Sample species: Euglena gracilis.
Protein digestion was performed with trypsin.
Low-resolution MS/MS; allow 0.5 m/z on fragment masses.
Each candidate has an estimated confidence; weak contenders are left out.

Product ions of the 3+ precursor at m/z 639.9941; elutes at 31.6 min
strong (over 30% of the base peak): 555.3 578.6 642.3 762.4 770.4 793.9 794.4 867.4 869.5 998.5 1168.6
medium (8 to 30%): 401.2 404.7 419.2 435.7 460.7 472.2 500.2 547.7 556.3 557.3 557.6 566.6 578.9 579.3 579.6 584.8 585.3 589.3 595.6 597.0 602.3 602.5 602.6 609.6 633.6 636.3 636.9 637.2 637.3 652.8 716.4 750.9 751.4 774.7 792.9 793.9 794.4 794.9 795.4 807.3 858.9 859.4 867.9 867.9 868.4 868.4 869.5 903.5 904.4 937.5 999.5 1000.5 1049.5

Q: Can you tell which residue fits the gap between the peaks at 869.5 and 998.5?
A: That is a gap of 129.0, so it matches glutamate (E) (residue mass 129.0).

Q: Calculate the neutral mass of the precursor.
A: Using (m/z − 1.00728) × 3, the mass is 1916.960 Da.

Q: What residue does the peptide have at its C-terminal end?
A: Lysine (K).

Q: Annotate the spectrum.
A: 555.3: y5 | 642.3: y6 +S | 770.4: y7 +Q | 869.5: y8 +V | 998.5: y9 +E | 1168.6: y11 +GL | 584.8: y11++ | 793.9: y15++ | 867.4: y16++ +M[+15.9949] | 578.6: y16+++ | 419.2: b4 | 637.2: b6 +AM[+15.9949] | 460.7: b9++ +LGL | 1049.5: b10 +E | 751.4: b14++ | 472.2: b5-H2O | 401.2: b4-H2O or y4-NH3 | 807.3: b8 or b15++ | 999.5: y9 iso1

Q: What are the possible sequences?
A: LAM[+15.9949]SAM[+15.9949]LGLEVQSHITGK (confidence 99%)

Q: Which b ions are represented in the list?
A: b4, b6, b9, b10 and b14.

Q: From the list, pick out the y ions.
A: y5, y6, y7, y8, y9, y11, y15 and y16.

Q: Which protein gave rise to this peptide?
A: Chloroplast light-harvesting complex I protein (Lhca5, A8HPC6), residues 142 to 159.

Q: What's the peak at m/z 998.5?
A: It is y9 at m/z 998.5: the last 9 residues (EVQSHITGK), charge 1+.